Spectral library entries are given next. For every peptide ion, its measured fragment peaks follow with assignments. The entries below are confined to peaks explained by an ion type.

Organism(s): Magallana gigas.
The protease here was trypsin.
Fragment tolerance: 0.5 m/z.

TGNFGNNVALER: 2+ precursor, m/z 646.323
273.14   113 b3
304.22   156 y2
392.19   152 a4
417.28   332 y3
420.23   218 b4
488.27   663 y4
489.27   151 y4 M+1
510.30   77 y9 2+
567.44   382 y10 2+
587.31   261 y5
588.39   85 y5 M+1
595.99   72 y11 2+
637.13   357 prec-H2O 2+
688.30   95 b7-NH3
701.40   203 y6
787.33   220 b8-NH3
788.29   117 b8-NH3 M+1
804.37   96 b8
815.44   195 y7
816.45   70 y7 M+1
858.36   98 b9-NH3
872.41   1000 y8
873.44   365 y8 M+1
971.47   71 b10-NH3
988.43   106 b10
1019.46   374 y9
1020.42   164 y9 M+1
1117.42   71 b11
Assignment confidence: high, 99%

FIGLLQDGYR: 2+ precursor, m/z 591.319
233.19   278 a2
261.20   182 b2
318.27   151 b3
395.19   120 y3
403.36   189 a4
431.31   218 b4
461.44   67 y8 2+
510.24   144 y4
516.40   132 a5
517.82   98 y9 2+
544.31   185 b5
545.39   59 b5 M+1
582.17   206 prec-H2O 2+
638.33   406 y5
639.37   130 y5 M+1
672.42   65 b6
751.40   614 y6
752.40   205 y6 M+1
787.49   64 b7
864.58   71 y7
921.48   1000 y8
922.44   508 y8 M+1
Assignment confidence: high, 99%

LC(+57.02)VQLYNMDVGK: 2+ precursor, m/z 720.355
274.21   271 b2
373.31   153 b3
501.39   174 b4
549.23   118 y5
584.02   129 y10 2+
614.37   384 b5
663.30   487 y6
711.14   506 prec-H2O 2+
777.45   227 b6
826.44   1000 y7
827.41   260 y7 M+1
939.51   542 y8
940.47   165 y8 M+1
1067.54   602 y9
1068.52   214 y9 M+1
1166.61   771 y10
1167.57   239 y10 M+1
1236.56   211 b10
Assignment confidence: high, 99%

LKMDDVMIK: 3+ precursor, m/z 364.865
129.09   102 y1-H2O
147.07   56 y1
196.18   66 y3 2+
244.75   60 b4 2+
245.80   93 y4 2+
260.25   139 y2
302.28   207 b5 2+
342.76   117 b6-H2O 2+
351.79   333 b6 2+
358.96   89 prec-H2O 3+
391.28   1000 y3
392.26   185 y3 M+1
426.37   138 y7 2+
488.15   29 b4
490.35   415 y4 or y8 2+
603.23   281 b5
604.21   81 b5 M+1
702.30   115 b6
Assignment confidence: high, 99%